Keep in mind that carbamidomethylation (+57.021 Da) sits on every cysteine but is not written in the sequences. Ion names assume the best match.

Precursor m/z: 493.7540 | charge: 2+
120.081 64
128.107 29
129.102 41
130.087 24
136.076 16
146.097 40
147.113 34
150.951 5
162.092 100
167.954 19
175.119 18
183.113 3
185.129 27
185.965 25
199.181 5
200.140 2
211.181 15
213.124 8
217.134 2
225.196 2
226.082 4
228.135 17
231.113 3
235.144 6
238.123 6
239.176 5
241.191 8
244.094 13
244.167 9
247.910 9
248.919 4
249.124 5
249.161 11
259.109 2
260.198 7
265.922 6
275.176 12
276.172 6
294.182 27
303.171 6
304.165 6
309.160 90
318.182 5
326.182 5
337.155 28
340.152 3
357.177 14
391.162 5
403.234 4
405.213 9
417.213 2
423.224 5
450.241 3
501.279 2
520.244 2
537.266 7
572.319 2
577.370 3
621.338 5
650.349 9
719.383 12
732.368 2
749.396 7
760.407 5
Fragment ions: {"y1 +K": 147.113, "y2 +F": 294.182, "y3 +E": 423.224, "y4 +N": 537.266, "y5 +L": 650.349, "b2 +[Delta:H(2)C(2)]-FY": 337.155, "b3 +L": 450.241, "y1-H2O": 129.102, "y1-NH3": 130.087, "y2-H2O": 276.172, "y3-H2O": 405.213, "y4-NH3": 520.244, "a1": 146.097, "a2": 309.160, "int. LN-CO": 200.140, "int. NE-H2O": 226.082, "int. LN": 228.135, "int. NE": 244.094, "int. LNE": 357.177, "int. NEF": 391.162, "immonium F": 120.081, "immonium Y": 136.076}
Top hit: [Delta:H(2)C(2)]-FYLNEFK (85%)
Modified residues: an acetaldehyde adduct on the N-terminus
Monoisotopic mass: 985.4909 Da
Precursor mass error: +2.6 ppm
Protein match: TPR domain protein (TDE_1687, Q73M24)
Organism: Treponema denticola
Order taken from the database: F1-Y2

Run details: The sample was sourced from Treponema denticola ATCC 35405. The sample: strain: ATCC 35405. Peptides were generated by digestion with trypsin. Run on Q Exactive, fragmented with HCD.